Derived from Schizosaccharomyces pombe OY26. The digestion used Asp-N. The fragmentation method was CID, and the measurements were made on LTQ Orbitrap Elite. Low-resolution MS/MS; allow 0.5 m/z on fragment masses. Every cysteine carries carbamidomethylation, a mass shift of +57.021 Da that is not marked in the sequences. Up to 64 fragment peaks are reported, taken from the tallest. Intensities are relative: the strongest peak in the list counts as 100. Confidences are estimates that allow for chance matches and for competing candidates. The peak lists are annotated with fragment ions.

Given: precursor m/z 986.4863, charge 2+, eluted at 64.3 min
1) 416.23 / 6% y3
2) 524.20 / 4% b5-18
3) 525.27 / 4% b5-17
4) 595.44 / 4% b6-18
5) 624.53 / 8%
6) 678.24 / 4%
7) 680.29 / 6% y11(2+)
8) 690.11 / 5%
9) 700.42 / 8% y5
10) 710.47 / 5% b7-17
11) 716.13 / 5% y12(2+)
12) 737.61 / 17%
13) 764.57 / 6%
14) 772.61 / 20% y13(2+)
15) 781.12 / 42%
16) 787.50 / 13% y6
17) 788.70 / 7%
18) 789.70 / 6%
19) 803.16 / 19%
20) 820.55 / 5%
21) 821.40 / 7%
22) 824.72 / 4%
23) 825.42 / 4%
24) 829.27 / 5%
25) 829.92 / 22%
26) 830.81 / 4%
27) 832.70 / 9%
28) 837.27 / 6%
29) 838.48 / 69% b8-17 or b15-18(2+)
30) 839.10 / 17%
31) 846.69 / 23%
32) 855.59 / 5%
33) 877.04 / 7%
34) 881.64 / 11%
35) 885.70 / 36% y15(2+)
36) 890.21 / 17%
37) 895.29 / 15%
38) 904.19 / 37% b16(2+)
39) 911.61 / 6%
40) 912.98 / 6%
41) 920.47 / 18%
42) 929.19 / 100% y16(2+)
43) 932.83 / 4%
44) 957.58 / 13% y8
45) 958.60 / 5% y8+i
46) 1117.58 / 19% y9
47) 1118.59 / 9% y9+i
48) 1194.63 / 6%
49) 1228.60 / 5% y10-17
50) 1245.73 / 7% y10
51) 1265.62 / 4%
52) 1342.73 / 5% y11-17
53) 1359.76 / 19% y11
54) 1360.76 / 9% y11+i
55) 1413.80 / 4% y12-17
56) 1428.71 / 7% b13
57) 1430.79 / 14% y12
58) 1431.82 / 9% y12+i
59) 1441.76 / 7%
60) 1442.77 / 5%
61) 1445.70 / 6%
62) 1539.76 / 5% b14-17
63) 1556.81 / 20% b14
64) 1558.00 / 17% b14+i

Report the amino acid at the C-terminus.
That is phenylalanine (F).

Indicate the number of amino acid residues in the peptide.
Length: 17 residues.

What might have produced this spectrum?
DSPELANQCGLSRKHIF (firm)

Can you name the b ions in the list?
b13, b14 and b16.

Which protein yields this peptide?
Putative aryl-alcohol dehydrogenase C977.14c (SPAC977.14c, Q9P7U2), residues 120 to 136 (not unique: other genes encoding it, 1).